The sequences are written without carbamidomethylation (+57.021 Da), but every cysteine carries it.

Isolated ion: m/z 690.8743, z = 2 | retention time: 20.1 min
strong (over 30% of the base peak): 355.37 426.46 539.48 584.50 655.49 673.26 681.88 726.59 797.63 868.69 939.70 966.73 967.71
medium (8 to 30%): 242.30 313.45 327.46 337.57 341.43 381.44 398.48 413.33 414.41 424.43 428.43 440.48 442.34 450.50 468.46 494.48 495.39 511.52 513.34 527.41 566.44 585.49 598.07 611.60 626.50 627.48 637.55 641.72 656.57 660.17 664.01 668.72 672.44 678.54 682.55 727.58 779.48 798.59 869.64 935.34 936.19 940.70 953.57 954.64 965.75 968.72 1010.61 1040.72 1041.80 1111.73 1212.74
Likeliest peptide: APTTAAAAAAGVSSTK[Label:13C(6)]
Match probability: 0.99
Calculated mass: 1379.7352 Da
Backbone bonds with an ion: 10 of 15
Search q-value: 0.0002
Neutral mass: 1379.734 Da
Residues the ladder does not order: A1-P2, A9-G11, S14-K16
What each peak is:
655.49: y(7) or b(8)
797.63: y(9)
726.59: y(8)
584.50: y(6) or b(7)
939.70: y(11)
681.88: p-H2O++
868.69: y(10)
953.57: b(12)
428.43: y(4)
1040.72: b(13)
1010.61: y(12)
798.59: y(9) isotope
513.34: b(6)
940.70: y(11) isotope
341.43: y(3)
442.34: b(5)
637.55: b(8)-H2O or y(7)-H2O
869.64: y(10) isotope
727.58: y(8) isotope
566.44: b(7)-H2O
242.30: a(3)
1111.73: y(13)
424.43: b(5)-H2O
1041.80: b(13) isotope
954.64: b(12) isotope
1212.74: y(14)
527.41: y(5)

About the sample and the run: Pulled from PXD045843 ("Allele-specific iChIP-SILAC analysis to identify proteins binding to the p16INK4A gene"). Species of origin: Homo sapiens. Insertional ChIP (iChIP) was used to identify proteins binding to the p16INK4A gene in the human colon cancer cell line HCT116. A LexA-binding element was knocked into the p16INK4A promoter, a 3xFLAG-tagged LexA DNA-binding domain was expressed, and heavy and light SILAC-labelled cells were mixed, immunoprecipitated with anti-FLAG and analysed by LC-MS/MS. The sample: strain: HCT116; material: cells; treatment: anti-FLAG immunoprecipitation (iChIP of p16INK4A locus). The proteins were cleaved with trypsin. Setup: LTQ Orbitrap Velos, CID. MS2 resolution: low (0.5 m/z tolerance).